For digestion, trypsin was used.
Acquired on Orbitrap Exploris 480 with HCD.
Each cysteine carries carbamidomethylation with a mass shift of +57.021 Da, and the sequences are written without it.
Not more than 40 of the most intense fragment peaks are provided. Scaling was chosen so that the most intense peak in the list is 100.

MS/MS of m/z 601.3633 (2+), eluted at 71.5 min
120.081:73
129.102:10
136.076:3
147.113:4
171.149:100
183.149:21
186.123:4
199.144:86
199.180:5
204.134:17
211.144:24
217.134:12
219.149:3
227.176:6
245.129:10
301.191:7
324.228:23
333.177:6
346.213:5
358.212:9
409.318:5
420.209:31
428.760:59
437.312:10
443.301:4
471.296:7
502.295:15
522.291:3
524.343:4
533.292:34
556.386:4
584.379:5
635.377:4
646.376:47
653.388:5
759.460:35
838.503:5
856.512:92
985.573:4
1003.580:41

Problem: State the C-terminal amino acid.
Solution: K, lysine.

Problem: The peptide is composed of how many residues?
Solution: 11 residues in total.

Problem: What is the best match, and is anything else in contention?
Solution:
1) VVFPLLLSEGK 99%

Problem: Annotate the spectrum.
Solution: a2+ (171.15); y8+ (856.51); b2+ (199.14); imm(F) (120.08); y8++ (428.76); y6+ (646.38); y9+ (1003.58); y7+ (759.46); y5+ (533.29); y4+ (420.21); internal PL (211.14); internal PLL (324.23); internal PL-CO (183.15); y2+ (204.13); y9++ (502.30); internal FP-CO (217.13); internal PLLL (437.31); internal FP (245.13); y1-H2O+ (129.10); internal FPL (358.21); internal FPLL (471.30); y3+ (333.18); internal LL (227.18); y8-H2O+ (838.50); internal PLLLSE (653.39); internal LL-CO (199.18); b3+ (346.21); internal PLLLS (524.34); y1+ (147.11); y2-H2O+ (186.12); y9-H2O+ (985.57)

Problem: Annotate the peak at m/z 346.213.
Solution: The peak at m/z 346.213 is the ion b3+, which here means the first 3 residues (VVF), charge 1+.

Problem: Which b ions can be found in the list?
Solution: b2 and b3.